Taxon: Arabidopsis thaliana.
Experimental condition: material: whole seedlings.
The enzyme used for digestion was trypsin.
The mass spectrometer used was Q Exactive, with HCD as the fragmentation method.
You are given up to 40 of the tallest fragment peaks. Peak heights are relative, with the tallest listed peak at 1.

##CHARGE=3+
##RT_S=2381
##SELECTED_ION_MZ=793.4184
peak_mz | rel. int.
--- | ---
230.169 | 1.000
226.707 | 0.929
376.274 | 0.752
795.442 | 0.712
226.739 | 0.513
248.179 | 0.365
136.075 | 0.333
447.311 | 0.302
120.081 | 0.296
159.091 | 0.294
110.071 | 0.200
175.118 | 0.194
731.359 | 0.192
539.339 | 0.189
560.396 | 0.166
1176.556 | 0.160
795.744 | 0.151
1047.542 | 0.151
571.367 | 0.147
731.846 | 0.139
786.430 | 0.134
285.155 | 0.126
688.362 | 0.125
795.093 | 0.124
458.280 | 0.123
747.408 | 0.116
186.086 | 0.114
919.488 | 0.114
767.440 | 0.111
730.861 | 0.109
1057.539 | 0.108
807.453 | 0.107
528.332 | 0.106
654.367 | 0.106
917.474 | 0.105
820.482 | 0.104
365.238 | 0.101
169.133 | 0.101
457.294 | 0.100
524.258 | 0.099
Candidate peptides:
- [+229.1629]-VQAC[+57.0215]TQEEVNAVMELAK[+229.1629] [very high]
Elemental formula: C95[13C]8H174N24[15N]2O33S2 | Calculated mass: 2377.2387 Da | Matched intensity: 31% | Precursor neutral mass: 2377.233 Da | Residues whose order the peaks leave open: V1-Q2, T5-Q6, E7-V12, M13-E14
What each peak is: 376.274 (y1); 447.311 (y2); 560.396 (y3); 820.482 (y5); 457.294 (b2); 528.332 (b3); 688.362 (b4); 917.474 (b6); 285.155 (internal VNA); 230.169 (intact tag)